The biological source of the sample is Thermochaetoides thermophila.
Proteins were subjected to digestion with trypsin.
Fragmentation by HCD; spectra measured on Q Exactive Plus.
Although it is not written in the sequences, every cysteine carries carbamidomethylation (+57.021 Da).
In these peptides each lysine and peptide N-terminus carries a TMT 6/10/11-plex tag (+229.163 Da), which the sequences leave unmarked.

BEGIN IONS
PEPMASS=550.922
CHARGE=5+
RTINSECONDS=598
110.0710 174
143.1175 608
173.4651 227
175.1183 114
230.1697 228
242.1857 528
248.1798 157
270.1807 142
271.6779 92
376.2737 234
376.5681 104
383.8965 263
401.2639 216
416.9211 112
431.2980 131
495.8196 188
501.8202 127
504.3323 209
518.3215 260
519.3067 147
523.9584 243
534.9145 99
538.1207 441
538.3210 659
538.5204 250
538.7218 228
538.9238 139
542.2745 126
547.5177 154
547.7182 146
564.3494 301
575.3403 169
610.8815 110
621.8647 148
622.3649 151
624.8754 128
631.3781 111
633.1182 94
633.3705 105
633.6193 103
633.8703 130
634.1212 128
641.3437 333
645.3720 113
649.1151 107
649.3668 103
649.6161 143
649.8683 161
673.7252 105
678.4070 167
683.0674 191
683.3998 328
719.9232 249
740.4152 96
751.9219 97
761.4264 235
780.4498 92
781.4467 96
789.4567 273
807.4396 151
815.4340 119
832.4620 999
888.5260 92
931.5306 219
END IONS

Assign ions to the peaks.
* 376.2737 = y1+
* 431.2980 = y3++
* 495.8196 = y4++
* 564.3494 = y5++
* 376.5681 = y5+++
* 621.8647 = y6++
* 678.4070 = y7++
* 751.9219 = y8++
* 401.2639 = b3++
* 518.3215 = b5++
* 575.3403 = b6++
* 383.8965 = b6+++
* 624.8754 = b7++
* 416.9211 = b7+++
* 719.9232 = y8-CH4SO++
* 538.1207 = prec-CH4SO^5
* 547.5177 = prec-NH3^5
* 110.0710 = imm(H)
* 230.1697 = intact tag
* 538.3210 = prec-CH4SO^5 isotope
* 538.5204 = prec-CH4SO^5 2nd isotope
* 538.7218 = prec-CH4SO^5 3rd isotope
* 547.7182 = prec-NH3^5 isotope
* 622.3649 = y6++ isotope

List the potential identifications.
DVKPHNVM(ox)IDHEQKK (confidence 0.98)

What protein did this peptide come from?
Casein kinase II subunit alpha (CTHT_0060510, G0SF20, Chaetomium thermophilum), residues 240 to 254.

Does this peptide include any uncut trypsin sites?
Number missed: 1, directly after K14.